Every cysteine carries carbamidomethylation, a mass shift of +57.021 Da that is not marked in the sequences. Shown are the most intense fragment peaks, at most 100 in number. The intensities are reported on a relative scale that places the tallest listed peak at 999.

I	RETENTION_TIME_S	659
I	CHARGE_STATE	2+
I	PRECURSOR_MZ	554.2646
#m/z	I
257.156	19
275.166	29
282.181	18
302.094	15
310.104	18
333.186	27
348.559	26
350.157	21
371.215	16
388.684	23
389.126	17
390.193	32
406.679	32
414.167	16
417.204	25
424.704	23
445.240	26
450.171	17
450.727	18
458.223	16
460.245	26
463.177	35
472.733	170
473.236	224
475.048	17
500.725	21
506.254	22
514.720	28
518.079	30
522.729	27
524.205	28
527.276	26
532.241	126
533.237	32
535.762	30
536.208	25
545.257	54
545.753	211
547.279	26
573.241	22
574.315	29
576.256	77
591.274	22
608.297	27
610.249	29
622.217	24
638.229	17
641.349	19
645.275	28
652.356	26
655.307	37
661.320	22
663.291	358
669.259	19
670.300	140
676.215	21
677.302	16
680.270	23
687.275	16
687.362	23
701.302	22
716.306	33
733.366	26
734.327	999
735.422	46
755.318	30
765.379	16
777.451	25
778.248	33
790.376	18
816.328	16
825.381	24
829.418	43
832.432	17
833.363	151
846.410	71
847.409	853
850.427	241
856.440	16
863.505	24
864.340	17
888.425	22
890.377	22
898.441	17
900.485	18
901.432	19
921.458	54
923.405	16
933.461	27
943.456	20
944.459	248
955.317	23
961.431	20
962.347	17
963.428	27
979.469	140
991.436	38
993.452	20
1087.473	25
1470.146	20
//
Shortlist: {"YPIASGEDQK": 0.99}
Modified residues: none
Chemical formula: C48H74N12O18
Intensity explained: 55%
Cleavages seen: 8 of 9
From protein: Uncharacterized protein (PDIGIT_LOCUS2827, A0A9W4U693)
Location: 144-153
Species: Periconia digitata
Residues the ladder does not order: G6-E7
Peak labels:
  734.327 y(7)
  847.409 y(8)
  663.291 y(6)
  944.459 y(9)
  545.753 parent-17(2+)
  472.733 y(9)(2+)
  833.363 b(8)
  576.256 y(5)
  545.257 parent-18(2+)
  716.306 y(7)-18
  390.193 y(3)
  275.166 y(2)
  645.275 y(6)-18
  445.240 b(4)
  961.431 b(9)
  257.156 y(2)-18
  282.181 internal PIA
  389.126 internal SGED
  302.094 internal GED

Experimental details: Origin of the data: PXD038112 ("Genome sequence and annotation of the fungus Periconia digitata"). Organism of origin: Periconia digitata. Recorded for this sample: strain: Y3 (CNCM I-4278); material: mycelium. enzyme=trypsin. What were the spectra measured on? timsTOF Pro.